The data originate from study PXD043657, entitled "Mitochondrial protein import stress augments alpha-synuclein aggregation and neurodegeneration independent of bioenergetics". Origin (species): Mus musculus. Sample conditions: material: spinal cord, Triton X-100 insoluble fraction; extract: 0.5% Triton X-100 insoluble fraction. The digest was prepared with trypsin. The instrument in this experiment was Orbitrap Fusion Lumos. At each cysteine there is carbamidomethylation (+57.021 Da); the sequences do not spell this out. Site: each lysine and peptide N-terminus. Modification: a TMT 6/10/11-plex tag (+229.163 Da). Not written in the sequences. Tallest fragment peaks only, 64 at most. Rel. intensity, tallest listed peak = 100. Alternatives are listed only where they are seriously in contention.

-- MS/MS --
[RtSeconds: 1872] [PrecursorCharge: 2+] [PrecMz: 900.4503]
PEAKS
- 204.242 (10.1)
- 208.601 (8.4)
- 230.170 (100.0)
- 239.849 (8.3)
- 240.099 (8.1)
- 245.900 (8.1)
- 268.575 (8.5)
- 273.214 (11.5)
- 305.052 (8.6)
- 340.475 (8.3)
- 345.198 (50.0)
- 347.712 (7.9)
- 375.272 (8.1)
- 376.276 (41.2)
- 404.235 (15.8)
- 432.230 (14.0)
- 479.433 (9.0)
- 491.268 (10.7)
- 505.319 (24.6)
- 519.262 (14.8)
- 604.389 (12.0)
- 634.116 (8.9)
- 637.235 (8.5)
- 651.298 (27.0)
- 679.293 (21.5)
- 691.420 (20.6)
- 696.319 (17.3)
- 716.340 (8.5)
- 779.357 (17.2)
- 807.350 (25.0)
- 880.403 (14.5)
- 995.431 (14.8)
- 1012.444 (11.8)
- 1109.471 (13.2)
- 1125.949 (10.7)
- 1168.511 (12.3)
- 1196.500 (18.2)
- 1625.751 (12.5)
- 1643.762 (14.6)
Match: DSSCQTSNSVEK, probability 99%
Elemental formula: C66[13C]8H124N18[15N]2O29S | Calculated monoisotopic mass: 1798.8773 Da | Precursor error: +4.9 ppm | Share of listed intensity explained: 68% | Protein's organism: Mus musculus
Assignments:
y(1) +K 376.276
y(2) +E 505.319
y(3) +V 604.389
y(4) +S 691.420
b(1) +D 345.198
b(2) +S 432.230
b(3) +S 519.262
b(4) +C 679.293
b(5) +Q 807.350
b(7) +TS 995.431
b(8) +N 1109.471
b(9) +S 1196.500
a(2) 404.235
a(3) 491.268
a(4) 651.298
a(5) 779.357
a(9) 1168.511
whole tag 230.170